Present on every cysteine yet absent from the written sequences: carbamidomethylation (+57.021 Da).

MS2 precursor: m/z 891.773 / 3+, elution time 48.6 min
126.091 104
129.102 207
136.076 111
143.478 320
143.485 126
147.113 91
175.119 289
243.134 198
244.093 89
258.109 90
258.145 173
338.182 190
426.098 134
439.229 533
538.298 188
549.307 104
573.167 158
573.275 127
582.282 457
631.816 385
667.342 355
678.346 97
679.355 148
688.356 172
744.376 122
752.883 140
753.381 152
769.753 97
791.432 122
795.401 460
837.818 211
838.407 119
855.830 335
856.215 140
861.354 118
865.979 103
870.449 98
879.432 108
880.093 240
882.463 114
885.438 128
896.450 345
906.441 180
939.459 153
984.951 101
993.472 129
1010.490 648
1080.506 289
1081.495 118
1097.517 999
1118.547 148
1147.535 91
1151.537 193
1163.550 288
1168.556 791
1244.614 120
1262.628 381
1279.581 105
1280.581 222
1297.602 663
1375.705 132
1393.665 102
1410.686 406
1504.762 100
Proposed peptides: {"SK(+43.01)KYELDQEVIEASNTQEVTYR": 0.40, "SKK(+43.01)YELDQEVIEASNTQEVTYR": 0.35, "(+43.01)-SKKYELDQEVIEASNTQEVTYR": 0.15}
Positional isomers that this scan does not fully resolve.
Protein: Chromosome condensation protein dpy-27 (dpy-27, P48996)
Protein's organism: Caenorhabditis elegans
Labelled peaks under the best match: 136.076 = immonium Y; 175.119 = y1; 243.134 = internal-EL; 244.093 = internal-DQ; 258.109 = internal-QE; 338.182 = y2; 439.229 = y3; 538.298 = y4; 667.342 = y5; 744.376 = b12-H2O^2+; 753.381 = b12^2+; 795.401 = y6; 896.450 = y7; 993.472 = y8-NH3; 1010.490 = y8; 1080.506 = y9-NH3; 1097.517 = y9; 1147.535 = b9-NH3; 1151.537 = y10-NH3; 1168.556 = y10; 1279.581 = y11-H2O; 1280.581 = y11-NH3; 1297.602 = y11; 1393.665 = y12-NH3; 1410.686 = y12

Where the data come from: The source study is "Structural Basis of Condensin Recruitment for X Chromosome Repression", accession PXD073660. The sample analysed here came from Caenorhabditis elegans. Experimental condition: treatment: BS3 cross-linking; dose: 0.5 mM BS3; extract: in-gel trypsin digest of cross-linked bands. Proteolytic enzyme: trypsin. Acquisition was done on Orbitrap Ascend.